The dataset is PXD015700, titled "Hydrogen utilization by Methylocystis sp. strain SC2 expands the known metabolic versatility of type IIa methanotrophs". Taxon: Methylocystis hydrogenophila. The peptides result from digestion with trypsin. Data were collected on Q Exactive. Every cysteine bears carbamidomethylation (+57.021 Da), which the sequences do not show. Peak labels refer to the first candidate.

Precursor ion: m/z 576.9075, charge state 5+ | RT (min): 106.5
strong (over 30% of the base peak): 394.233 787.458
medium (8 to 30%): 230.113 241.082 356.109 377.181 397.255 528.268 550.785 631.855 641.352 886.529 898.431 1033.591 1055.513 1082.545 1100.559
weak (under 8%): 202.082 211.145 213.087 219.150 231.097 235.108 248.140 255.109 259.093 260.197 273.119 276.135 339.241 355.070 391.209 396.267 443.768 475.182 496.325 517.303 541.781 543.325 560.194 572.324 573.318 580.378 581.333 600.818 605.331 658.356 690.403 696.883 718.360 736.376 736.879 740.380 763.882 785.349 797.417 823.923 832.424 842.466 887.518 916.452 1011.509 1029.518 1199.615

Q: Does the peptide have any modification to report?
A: The answer is no.

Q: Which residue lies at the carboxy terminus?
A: K = lysine.

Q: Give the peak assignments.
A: y7 at 787.458, y7^2 at 394.233, int. TQ at 230.113, b8-H2O at 898.431, y11^2 at 631.855, int. FTQ at 377.181, y9 at 1033.591, y8 at 886.529, b10 at 1100.559, b2-H2O at 241.082, y3 at 397.255, int. PGHVHL at 641.352, b10-H2O at 1082.545, int. PGHVH at 528.268, b10^2 at 550.785, b3-H2O at 356.109, a2 at 231.097, b9-H2O at 1011.509, y9^2 at 517.303, y6 at 690.403, y13-NH3^2 at 740.380, y4 at 496.325, y15-H2O^2 at 832.424, y10^2 at 581.333, b10-H2O^2 at 541.781, int. ANS-H2O at 255.109, b11 at 1199.615, b7-H2O at 785.349, int. ANS at 273.119, int. PI at 211.145, b2 at 259.093, y14-NH3^2 at 797.417, b14^2+i at 736.879, int. NS at 202.082, b5-H2O at 560.194, int. VPGH at 391.209, b14^2 at 736.376, b9 at 1029.518, int. QF at 276.135, int. QF-CO at 248.140, y8^2 at 443.768, int. KPI at 339.241, b8 at 916.452, y2 at 260.197, y12-NH3^2 at 696.883, int. SF at 235.108

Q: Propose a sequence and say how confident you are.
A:
1. EEDFGKPIIAVANSFTQFVPGHVHLK, 99%

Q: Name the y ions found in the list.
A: y2, y3, y4, y6, y7, y8, y9, y10 and y11.

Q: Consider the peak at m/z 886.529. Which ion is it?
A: The peak at m/z 886.529 is assigned to y8, which represents the last 8 residues (VPGHVHLK), charge 1+.

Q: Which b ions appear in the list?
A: b2, b8, b9, b10, b11 and b14.